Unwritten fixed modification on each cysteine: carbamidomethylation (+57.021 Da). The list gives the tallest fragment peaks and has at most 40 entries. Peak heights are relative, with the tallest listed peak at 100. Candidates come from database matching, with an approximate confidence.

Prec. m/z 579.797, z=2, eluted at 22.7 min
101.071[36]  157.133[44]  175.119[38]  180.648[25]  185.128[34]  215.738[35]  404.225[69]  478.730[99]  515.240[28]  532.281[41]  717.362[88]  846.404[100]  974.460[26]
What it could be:
1. LAQENAQQTR (0.99)
Mods: none | Formula: C46H79N17O18 | Bond coverage: 6 of 9 | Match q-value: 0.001
Identified fragments: imm Q 101.071, a2 157.133, y1 175.119, b2 185.128, y3 404.225, y8-H2O++ 478.730, y4 532.281, y6 717.362, y7 846.404, y8 974.460

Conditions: Protein cleavage by trypsin. The experiment used Q Exactive HF as its mass spectrometer.